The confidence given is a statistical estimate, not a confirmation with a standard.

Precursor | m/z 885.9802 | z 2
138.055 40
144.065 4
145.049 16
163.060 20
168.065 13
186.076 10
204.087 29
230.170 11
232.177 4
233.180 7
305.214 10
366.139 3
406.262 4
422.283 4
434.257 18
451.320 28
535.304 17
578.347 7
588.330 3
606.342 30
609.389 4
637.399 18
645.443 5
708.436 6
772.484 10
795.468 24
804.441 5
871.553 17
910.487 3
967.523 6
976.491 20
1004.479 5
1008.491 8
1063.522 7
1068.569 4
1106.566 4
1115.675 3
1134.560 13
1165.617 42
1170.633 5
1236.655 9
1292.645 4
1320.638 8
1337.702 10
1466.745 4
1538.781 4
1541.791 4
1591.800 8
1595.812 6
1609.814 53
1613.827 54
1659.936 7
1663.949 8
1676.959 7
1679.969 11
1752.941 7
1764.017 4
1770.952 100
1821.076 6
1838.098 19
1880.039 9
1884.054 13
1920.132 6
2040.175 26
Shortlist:
- [+304.2071]-ETAPTGN[+0.9840]SAWK[+304.2071], probability 0.99
Modified residues: a TMTpro tag on the N-terminus, deamidation on N7 and a TMTpro tag on K11
Chemical formula: C66[13C]14H125N15[15N]4O25
Monoisotopic mass: 1769.9445 Da
Source protein: CRACD like (Cracdl, A0A8I6AQQ3)
Position in protein: 72-82
Organism: Rattus norvegicus
Neutral mass: 1769.946 Da
Order not fixed by the main ion series: none
Assignments: 1770.952 is parent; 1165.617 is y8; 606.342 is b3; 451.320 is y1; 795.468 is y4; 976.491 is b7; 637.399 is y2; 434.257 is b1; 535.304 is b2; 1134.560 is b9; 1337.702 is y10; 305.214 is whole tag; 1236.655 is y9; 1320.638 is b10; 1063.522 is b8; 578.347 is a3; 708.436 is y3; 967.523 is y6; 804.441 is b5; 406.262 is a1; 1292.645 is a10; 1068.569 is y7; 1106.566 is a9; 588.330 is b3-H2O; 910.487 is y5

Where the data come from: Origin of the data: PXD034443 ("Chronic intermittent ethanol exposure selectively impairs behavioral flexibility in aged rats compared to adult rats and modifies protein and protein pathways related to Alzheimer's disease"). The sample was prepared from Rattus norvegicus. The sample: material: hippocampus; time: aged (70 weeks old at start); tmt mix: ethanol gavage and water gavage rats; fraction: 21. The peptides result from digestion with trypsin. Mass spectrometer: Q Exactive HF.